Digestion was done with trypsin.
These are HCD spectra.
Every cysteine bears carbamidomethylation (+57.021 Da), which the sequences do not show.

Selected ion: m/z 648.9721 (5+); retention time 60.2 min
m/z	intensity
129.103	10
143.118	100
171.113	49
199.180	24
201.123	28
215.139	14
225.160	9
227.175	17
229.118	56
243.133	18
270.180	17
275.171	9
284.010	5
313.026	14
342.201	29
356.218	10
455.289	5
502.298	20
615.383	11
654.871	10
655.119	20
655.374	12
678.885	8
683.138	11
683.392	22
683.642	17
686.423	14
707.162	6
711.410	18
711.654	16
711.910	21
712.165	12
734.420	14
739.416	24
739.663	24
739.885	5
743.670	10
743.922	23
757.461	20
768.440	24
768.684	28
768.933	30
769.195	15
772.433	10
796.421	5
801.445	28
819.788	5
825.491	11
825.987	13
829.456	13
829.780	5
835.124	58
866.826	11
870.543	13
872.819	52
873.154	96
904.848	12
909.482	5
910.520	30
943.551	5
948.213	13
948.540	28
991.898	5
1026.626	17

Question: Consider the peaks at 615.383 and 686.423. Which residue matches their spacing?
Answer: The distance between the peaks is 71.040, which fits the residue mass of alanine (A), 71.037.

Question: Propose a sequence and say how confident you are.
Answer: GIVELLLTSDGEKHVLSGHTKGVLAAINLQK, probability 99%

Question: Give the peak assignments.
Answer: 129.103: y1-H2O+; 143.118: a2+; 171.113: b2+; 270.180: b3+; 275.171: y2+; 342.201: int(IVE); 356.218: int(ELL); 455.289: int(IVEL); 502.298: y4+; 615.383: y5+; 686.423: y6+; 757.461: y7+; 772.433: y22+++; 801.445: y23+++; 825.491: y16++; 825.987: y16++ 13C; 835.124: y24+++; 870.543: y8+; 872.819: y25+++; 873.154: y25+++ 13C; 910.520: y26+++; 943.551: y18++; 948.213: y27+++; 948.540: y27+++ 13C; 1026.626: y10+

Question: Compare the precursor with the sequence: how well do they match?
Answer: theoretical_mz=648.9721; error=0.0 ppm.

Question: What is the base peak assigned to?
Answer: Ion: a2+. m/z: 143.118. Corresponds to the first 2 residues (GI), charge 1+, minus CO.

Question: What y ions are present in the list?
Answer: y2, y4, y5, y6, y7, y8, y10, y16, y18, y22, y23, y24, y25, y26 and y27.